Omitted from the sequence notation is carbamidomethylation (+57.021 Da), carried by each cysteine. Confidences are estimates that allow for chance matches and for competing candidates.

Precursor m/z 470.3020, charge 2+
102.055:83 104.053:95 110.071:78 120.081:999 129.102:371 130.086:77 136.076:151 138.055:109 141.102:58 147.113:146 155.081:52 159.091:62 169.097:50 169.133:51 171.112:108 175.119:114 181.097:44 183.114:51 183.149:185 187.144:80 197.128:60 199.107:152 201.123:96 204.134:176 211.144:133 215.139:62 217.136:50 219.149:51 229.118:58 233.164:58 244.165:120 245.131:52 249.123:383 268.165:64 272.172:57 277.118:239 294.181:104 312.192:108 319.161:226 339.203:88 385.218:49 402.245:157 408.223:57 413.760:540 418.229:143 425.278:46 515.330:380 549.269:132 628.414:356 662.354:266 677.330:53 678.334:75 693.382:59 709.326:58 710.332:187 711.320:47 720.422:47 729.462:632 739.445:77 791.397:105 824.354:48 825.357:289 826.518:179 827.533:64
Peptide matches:
1. LPTIIINR	confident
Chemical formula: C43H78N12O11
Theoretical neutral mass: 938.5913 Da
Explained intensity: 32%
Bonds covered: 6 of 7
Precursor neutral mass: 938.589 Da
Fragment ions:
175.12 → y1
183.15 → a2
211.14 → b2
294.18 → b3-18
312.19 → b3
385.22 → y3-17
402.25 → y3
413.76 → y7^2
425.28 → b4
515.33 → y4
628.41 → y5
729.46 → y6
826.52 → y7

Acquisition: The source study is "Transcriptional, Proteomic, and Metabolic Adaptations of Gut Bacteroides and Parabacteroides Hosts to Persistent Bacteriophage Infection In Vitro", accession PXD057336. Enzyme used for proteolysis: trypsin. Instrument = Orbitrap Exploris 480; fragmentation = HCD.